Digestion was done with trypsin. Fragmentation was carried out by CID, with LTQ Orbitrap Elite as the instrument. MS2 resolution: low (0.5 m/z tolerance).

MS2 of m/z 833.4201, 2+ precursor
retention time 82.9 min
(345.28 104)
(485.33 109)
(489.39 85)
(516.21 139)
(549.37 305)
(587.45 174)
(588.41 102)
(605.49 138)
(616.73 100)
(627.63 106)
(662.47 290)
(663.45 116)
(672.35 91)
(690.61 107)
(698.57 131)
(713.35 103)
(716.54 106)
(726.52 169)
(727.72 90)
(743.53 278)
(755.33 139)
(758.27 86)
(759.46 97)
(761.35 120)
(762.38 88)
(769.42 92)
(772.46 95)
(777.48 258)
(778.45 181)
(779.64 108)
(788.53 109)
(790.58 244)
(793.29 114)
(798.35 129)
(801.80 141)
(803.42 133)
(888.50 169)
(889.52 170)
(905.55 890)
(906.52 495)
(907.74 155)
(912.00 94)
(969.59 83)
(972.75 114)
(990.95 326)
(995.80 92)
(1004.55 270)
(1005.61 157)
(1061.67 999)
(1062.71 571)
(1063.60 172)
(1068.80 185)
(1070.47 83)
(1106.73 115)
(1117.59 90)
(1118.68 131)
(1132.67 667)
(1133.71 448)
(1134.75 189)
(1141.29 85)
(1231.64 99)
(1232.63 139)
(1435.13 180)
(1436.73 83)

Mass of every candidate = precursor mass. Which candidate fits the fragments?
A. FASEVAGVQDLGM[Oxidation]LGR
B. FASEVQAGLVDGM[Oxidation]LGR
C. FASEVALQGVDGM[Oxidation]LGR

A, i.e. FASEVAGVQDLGM[Oxidation]LGR. Count the b and y ions that match: 16 for A, 11 for B and 10 for C.

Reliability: 0.99
Ion assignments: 345.28 y3, 549.37 y5, 587.45 b6-H2O, 605.49 b6, 662.47 y6 or b7, 743.53 b8-H2O, 759.46 y7-H2O, 761.35 b8, 777.48 y7, 888.50 y8-NH3, 889.52 b9, 905.55 y8, 906.52 y8 iso1, 1004.55 y9 or b10, 1061.67 y10, 1062.71 y10 iso1, 1117.59 b11, 1132.67 y11, 1133.71 y11 iso1, 1231.64 y12